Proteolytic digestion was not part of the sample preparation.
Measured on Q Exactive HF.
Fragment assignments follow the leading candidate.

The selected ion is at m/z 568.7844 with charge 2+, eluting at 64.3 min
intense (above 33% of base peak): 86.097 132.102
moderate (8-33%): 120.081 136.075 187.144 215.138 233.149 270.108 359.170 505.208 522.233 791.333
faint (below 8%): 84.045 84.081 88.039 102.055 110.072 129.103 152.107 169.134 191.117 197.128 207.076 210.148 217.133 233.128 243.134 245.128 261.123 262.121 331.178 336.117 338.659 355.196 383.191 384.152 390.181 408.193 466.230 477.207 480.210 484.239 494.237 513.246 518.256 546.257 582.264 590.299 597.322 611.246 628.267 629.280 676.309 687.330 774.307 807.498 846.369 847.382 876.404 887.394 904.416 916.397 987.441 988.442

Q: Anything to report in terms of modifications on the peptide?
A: No, nothing to report.

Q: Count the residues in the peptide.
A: 10 residues in total.

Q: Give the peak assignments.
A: 86.097 Imm-L/I, 132.102 y1, 120.081 Imm-F, 233.149 y2, 791.333 b7, 136.075 Imm-Y, 270.108 internal-PGD, 359.170 internal-PFN, 522.233 b4, 215.138 y2-H2O, 505.208 b4-NH3, 383.191 internal-PGDL, 261.123 b2, 233.128 a2, 217.133 internal-PF-CO, 245.128 internal-PF, 384.152 internal-NPGD, 887.394 b8-NH3, 904.416 b8, 408.193 b3, 597.322 y6-H2O, 390.181 b3-H2O, 484.239 internal-PGDLT, 774.307 b7-NH3, 988.442 b9-NH3, 88.039 Imm-D, 494.237 a4, 676.309 b6, 513.246 internal-PFNPG

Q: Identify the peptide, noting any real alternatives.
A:
* YPFNPGDLTI (99%)

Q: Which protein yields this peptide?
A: Dynein axonemal heavy chain 11 (DNAH11, Q96DT5), residues 4106 to 4115.

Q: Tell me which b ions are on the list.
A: b2, b3, b4, b6, b7 and b8.

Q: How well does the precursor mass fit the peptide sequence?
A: Calculated m/z 568.7848 implies an error of -0.6 ppm.

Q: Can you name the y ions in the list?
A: y1 and y2.